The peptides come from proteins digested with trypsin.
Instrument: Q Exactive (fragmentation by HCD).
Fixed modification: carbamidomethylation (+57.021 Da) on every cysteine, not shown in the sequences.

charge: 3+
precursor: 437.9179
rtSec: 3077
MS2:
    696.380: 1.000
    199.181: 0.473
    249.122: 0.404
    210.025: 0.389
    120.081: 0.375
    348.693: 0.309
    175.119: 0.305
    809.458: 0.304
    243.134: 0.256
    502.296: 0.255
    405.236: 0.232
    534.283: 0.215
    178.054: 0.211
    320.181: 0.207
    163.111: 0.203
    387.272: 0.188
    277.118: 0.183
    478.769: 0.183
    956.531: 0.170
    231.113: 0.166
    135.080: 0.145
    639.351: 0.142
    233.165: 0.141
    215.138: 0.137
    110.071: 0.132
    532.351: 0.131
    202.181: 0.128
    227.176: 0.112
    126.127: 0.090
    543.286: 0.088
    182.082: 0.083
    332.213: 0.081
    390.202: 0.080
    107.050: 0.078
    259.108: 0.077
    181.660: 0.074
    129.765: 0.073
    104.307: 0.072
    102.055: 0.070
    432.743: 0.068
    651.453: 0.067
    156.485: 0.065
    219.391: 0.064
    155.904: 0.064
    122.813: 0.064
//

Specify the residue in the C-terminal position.
Arginine, i.e. R.

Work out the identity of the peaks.
175.119 y1 +R
387.272 y3 +VL
502.296 y4 +D
639.351 y5 +H
320.181 y5²⁺
696.380 y6 +G
348.693 y6²⁺
809.458 y7 +L
405.236 y7²⁺
956.531 y8 +F
478.769 y8²⁺
543.286 y9²⁺ +E
227.176 b2 +IL
534.283 y9-H2O²⁺
199.181 a2
215.138 internal LE-CO
243.134 internal LE
249.122 internal EF-CO
259.108 internal EF-H2O
277.118 internal EF
390.202 internal LEF
102.055 imm. E
110.071 imm. H
120.081 imm. F

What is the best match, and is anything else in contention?
ILEFLGHDVLR (confident)

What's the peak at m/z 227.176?
You are looking at b2 at m/z 227.176, which corresponds to the first 2 residues (IL), charge 1+.